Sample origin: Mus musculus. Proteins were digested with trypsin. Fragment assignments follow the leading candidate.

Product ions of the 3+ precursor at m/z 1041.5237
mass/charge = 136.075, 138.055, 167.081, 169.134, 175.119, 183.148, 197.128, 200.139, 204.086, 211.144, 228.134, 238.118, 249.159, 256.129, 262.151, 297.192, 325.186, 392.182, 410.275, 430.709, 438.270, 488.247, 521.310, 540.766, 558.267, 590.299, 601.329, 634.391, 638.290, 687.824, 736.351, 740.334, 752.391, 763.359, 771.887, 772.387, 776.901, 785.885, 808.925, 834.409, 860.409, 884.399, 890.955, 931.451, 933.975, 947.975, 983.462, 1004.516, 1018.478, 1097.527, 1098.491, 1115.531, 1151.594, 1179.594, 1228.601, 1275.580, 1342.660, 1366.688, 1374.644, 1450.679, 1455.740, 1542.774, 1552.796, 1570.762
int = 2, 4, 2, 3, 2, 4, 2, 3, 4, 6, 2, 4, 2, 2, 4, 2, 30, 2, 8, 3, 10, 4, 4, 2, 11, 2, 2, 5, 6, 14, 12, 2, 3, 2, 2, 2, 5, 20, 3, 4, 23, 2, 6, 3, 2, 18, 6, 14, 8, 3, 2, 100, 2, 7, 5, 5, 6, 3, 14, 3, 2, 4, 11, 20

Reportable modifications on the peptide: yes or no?
Modifications to report: none.

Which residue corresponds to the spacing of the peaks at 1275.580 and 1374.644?
Delta = 99.064; match: valine (V) (residue mass 99.068).

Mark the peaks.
[(175.119, "y1 +R"), (262.151, "y2 +S"), (488.247, "y4 +PE"), (763.359, "y7 +SST"), (860.409, "y8 +P"), (430.709, "y8^2"), (931.451, "y9 +A"), (1018.478, "y10 +S"), (1115.531, "y11 +P"), (558.267, "y11^2"), (1342.660, "y13 +NI"), (1455.740, "y14 +L"), (1552.796, "y15 +P"), (776.901, "y15^2"), (392.182, "b3 +IYD"), (740.334, "b6 +PNH"), (983.462, "b8 +SR"), (1275.580, "b10 +YE"), (638.290, "b10^2"), (1374.644, "b11 +V"), (687.824, "b11^2"), (736.351, "b12^2 +P"), (1570.762, "b13 +V"), (785.885, "b13^2"), (834.409, "b14^2 +P"), (890.955, "b15^2 +L"), (947.975, "b16^2 +N"), (1004.516, "b17^2 +I"), (1366.688, "b25^2"), (1097.527, "y11-H2O"), (249.159, "a2"), (1542.774, "a13"), (169.134, "internal VP-CO"), (183.148, "internal PL-CO"), (197.128, "internal VP"), (200.139, "internal LN-CO"), (211.144, "internal PL"), (228.134, "internal LN"), (238.118, "internal PSA-H2O"), (256.129, "internal PSA"), (325.186, "internal PLN"), (438.270, "internal PLNI"), (521.310, "internal PVPLN"), (634.391, "internal PVPLNI"), (136.075, "imm. Y")]

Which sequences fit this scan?
IYDPNHSRYEVPVPLNIPSAPSSTPESR
Confidence: 99%